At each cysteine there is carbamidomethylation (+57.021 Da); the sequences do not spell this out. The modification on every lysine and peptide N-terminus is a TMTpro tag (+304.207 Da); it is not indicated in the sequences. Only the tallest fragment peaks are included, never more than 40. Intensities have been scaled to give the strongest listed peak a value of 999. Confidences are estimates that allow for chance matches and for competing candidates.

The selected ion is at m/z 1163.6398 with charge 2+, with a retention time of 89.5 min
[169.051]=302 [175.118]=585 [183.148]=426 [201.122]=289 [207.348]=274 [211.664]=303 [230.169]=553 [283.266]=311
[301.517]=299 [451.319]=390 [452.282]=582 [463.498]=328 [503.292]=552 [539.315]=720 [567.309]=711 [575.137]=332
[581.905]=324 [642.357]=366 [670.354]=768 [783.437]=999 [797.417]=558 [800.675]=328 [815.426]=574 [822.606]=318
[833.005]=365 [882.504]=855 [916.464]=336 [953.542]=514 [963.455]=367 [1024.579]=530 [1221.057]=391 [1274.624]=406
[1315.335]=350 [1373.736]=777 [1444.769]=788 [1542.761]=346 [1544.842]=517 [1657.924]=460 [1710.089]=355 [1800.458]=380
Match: FSMLVAAIQSAGLTETLNR (confident)
Calculated mass: 2325.2687 Da; Intensity explained: 42%; Backbone bonds with an ion: 9 of 18; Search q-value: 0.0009; Organism: Homo sapiens; Precursor neutral mass: 2325.265 Da
Labelled peaks: 175.118 y1; 503.292 y4; 1373.736 y13; 1444.769 y14; 452.282 b1; 539.315 b2; 670.354 b3; 783.437 b4; 882.504 b5; 953.542 b6; 1024.579 b7; 642.357 a3

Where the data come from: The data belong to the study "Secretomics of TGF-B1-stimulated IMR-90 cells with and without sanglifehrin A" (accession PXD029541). The sample originates from Homo sapiens. Conditioned medium (secretome) of IMR-90 fibroblasts; trypsin digestion, TMT labelling, pooling and fractionation; LC-MS/MS on an Orbitrap Fusion Lumos. Experimental condition: strain: IMR-90; material: lung fibroblast culture supernatant (secretome); method: TMT multiplexed, Orbitrap Fusion Lumos; extract: tryptic peptides. Peptides were generated by digestion with trypsin.